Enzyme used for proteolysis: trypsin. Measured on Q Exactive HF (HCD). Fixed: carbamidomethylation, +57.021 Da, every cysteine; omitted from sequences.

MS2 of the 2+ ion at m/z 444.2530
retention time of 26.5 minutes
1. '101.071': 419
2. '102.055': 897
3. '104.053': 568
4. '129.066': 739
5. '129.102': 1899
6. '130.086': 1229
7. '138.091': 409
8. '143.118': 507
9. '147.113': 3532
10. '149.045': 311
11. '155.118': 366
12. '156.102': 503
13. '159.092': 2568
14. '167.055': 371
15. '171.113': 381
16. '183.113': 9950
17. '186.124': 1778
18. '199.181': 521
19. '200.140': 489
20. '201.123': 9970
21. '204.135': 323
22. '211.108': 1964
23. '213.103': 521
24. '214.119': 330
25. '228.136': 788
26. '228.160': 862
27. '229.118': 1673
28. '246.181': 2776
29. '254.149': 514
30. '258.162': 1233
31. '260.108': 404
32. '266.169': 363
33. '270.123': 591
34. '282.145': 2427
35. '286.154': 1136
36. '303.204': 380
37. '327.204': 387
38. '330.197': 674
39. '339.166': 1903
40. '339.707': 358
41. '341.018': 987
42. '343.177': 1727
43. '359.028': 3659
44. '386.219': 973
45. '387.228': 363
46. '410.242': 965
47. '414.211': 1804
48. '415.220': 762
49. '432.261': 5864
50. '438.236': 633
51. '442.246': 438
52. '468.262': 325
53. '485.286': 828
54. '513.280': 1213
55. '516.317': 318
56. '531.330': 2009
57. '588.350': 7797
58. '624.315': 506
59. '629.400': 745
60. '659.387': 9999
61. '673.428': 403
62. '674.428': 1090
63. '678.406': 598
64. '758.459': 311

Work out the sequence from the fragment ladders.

The precursor ion at m/z 444.2530 carries charge 2+, so its neutral mass is 886.491 Da.

Start at 19.018 (water plus a proton) and follow the y series from the C-terminus:
y1 147.113: +128.095 = K
y2 246.181: +99.068 = V
y3 432.261: +186.080 = W
y4 531.330: +99.069 = V
y5 588.350: +57.020 = G
y6 659.387: +71.037 = A
y7 758.459: +99.072 = V
Step from the last y ion to MH+: 129.04 = E

The spectrum matches EVAGVWVK, whose calculated mass is 886.491 Da.

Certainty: secure
Fragment ions: 101.071: int. AG-CO, 102.055: a1, 129.066: int. AG, 129.102: y1-H2O, 130.086: y1-NH3, 143.118: int. VA-CO, 147.113: y1, 159.092: imm(W), 171.113: int. VA, 201.123: a2, 211.108: b2-H2O, 228.136: int. VAG, 229.118: b2, 246.181: y2, 258.162: int. VW-CO, 266.169: y4++, 282.145: b3-H2O, 286.154: int. VW, 327.204: int. VAGV, 330.197: y6++, 339.166: b4-H2O, 343.177: int. GVW, 414.211: int. AGVW, 432.261: y3, 438.236: b5-H2O, 442.246: int. GVWV, 531.330: y4, 588.350: y5, 624.315: b6-H2O, 659.387: y6, 758.459: y7